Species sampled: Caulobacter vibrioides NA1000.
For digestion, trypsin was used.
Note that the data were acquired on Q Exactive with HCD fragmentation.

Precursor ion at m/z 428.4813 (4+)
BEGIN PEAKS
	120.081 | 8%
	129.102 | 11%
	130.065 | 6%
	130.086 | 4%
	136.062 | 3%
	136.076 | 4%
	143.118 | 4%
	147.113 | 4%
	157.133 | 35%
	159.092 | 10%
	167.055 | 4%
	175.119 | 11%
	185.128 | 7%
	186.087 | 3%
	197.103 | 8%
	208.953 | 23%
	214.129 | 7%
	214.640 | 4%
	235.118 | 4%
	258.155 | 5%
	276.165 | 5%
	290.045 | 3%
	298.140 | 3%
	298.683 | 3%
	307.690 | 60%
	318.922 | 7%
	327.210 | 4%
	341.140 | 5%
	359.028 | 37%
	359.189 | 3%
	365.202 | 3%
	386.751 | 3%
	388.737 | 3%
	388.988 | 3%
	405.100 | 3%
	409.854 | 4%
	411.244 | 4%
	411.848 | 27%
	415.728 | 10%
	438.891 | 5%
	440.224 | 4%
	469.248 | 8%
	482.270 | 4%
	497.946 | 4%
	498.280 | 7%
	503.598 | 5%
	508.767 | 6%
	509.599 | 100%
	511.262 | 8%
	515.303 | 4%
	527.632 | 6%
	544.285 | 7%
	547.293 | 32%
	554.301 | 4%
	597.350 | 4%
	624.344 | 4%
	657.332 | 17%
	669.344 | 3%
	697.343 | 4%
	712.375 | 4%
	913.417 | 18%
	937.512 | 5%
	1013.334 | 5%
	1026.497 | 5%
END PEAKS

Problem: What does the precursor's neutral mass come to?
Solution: Mass (neutral) 1709.896 Da, computed as (m/z − 1.00728) × 4.

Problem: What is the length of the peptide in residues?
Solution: The peptide has 15 residues.

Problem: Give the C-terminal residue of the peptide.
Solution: That is arginine (R).

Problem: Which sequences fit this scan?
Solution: ALGRPEAWTDVSPRR (firm, 99%)

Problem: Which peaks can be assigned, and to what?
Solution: 175.119 = y(1)+, 214.640 = y(3)++, 515.303 = y(4)+, 258.155 = y(4)++, 307.690 = y(5)++, 365.202 = y(6)++, 415.728 = y(7)++, 508.767 = y(8)++, 544.285 = y(9)++, 657.332 = y(11)++, 509.599 = y(13)+++, 547.293 = y(14)+++, 185.128 = b(2)+, 624.344 = b(6)+, 411.244 = y(3)-NH3+, 498.280 = y(4)-NH3+, 597.350 = y(5)-NH3+, 298.683 = y(5)-H2O++, 712.375 = y(6)-NH3+, 157.133 = a(2)+, 214.129 = int GR, 298.140 = int PEA, 440.224 = int GRPE, 159.092 = immonium W

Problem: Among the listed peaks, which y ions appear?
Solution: y1, y3, y4, y5, y6, y7, y8, y9, y11, y13 and y14.

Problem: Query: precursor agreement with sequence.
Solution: The calculated value is m/z 428.4813, and the resulting error is 0.0 ppm.